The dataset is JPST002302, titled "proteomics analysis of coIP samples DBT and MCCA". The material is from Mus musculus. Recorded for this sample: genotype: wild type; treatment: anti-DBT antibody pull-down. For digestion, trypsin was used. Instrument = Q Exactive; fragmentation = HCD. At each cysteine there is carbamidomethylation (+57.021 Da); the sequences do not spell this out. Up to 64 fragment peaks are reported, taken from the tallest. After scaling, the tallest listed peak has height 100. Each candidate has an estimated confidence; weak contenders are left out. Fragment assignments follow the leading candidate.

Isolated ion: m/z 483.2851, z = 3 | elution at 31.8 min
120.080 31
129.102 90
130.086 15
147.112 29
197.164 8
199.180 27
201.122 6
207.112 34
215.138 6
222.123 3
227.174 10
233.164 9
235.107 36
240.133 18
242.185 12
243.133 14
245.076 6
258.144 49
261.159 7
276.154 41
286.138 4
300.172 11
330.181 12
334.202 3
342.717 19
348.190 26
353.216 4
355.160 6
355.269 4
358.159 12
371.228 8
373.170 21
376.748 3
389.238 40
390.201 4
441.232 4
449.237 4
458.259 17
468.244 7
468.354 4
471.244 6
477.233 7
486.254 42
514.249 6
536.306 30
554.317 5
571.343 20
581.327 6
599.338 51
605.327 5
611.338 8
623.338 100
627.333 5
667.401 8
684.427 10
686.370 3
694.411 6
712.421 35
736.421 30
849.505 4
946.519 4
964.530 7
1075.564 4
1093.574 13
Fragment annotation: 147.112 -> y1 +K, 276.154 -> y2 +E, 389.238 -> y3 +L, 536.306 -> y4 +F, 623.338 -> y5 +S, 736.421 -> y6 +L, 849.505 -> y7 +I, 964.530 -> y8 +D, 1093.574 -> y9 +E, 611.338 -> y10++ +K, 227.174 -> b2 +IL, 355.269 -> b3 +K, 599.338 -> b5 +ED, 300.172 -> b5++, 712.421 -> b6 +I, 129.102 -> y1-H2O, 130.086 -> y1-NH3, 258.144 -> y2-H2O, 371.228 -> y3-H2O, 605.327 -> y5-H2O, 946.519 -> y8-H2O, 1075.564 -> y9-H2O, 581.327 -> b5-H2O, 694.411 -> b6-H2O, 199.180 -> a2, 571.343 -> a5, 684.427 -> a6, 201.122 -> internal-LS, 207.112 -> internal-SF-CO, 215.138 -> internal-LE-CO, 233.164 -> internal-FL-CO, 235.107 -> internal-SF, 242.185 -> internal-LK, 243.133 -> internal-LE, 245.076 -> internal-ED, 261.159 -> internal-FL, 330.181 -> internal-LSF-H2O, 348.190 -> internal-LSF, 355.160 -> internal-KED-H2O, 358.159 -> internal-EDI, 373.170 -> internal-KED, 390.201 -> internal-FLE, 471.244 -> internal-EDIL, 477.233 -> internal-SFLE, 486.254 -> internal-LKED, 120.080 -> imm(F)
Candidates, best first:
1. ILKEDILSFLEK - 99%
Chemical formula: C68H114N14O20
Monoisotopic mass: 1446.8334 Da
Precursor mass error: +0.1 ppm
Cleavages seen: 10 of 11
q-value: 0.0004
From protein: Lipoamide acyltransferase component of branched-chain alpha-keto acid dehydrogenase complex, mitochondrial (Dbt, P53395)
Species: Mus musculus
Residues whose order the peaks leave open: none